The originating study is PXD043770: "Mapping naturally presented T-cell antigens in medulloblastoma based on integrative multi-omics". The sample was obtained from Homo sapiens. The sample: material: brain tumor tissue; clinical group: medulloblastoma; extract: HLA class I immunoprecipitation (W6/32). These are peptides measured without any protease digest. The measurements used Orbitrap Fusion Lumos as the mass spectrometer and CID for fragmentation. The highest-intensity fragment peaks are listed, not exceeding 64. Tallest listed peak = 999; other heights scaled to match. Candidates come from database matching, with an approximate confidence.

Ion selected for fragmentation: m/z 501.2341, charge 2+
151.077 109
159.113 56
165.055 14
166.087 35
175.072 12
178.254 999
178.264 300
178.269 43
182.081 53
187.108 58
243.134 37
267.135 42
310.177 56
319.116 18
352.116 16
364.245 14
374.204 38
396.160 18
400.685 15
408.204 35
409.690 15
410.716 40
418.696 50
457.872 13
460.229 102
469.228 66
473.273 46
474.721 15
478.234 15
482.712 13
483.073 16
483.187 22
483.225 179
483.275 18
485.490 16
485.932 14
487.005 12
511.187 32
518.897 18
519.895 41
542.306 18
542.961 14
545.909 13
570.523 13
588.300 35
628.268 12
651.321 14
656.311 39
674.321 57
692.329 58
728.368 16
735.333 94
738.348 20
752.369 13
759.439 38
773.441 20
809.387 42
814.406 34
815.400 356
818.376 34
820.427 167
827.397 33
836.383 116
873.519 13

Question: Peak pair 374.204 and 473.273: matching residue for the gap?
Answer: gap=99.069; residue=valine (V); residue mass=99.068

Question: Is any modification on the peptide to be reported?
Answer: Yes. To be listed: oxidation on M7.

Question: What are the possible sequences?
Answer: SSAKVDM(ox)TF, 99%

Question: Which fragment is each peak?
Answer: 166.087 y1 +F, 267.135 y2 +T, 628.268 y5 +VDM(ox), 827.397 y7 +AK, 175.072 b2 +SS, 374.204 b4 +AK, 473.273 b5 +V, 588.300 b6 +D, 735.333 b7 +M(ox), 836.383 b8 +T, 418.696 b8^2, 396.160 y3-18, 511.187 y4-18, 738.348 y6-18, 809.387 y7-18, 818.376 b8-18, 409.690 b8-18^2

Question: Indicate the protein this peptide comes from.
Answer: Peptidyl-prolyl cis-trans isomerase FKBP8 (FKBP8, Q14318), residues 253 to 261.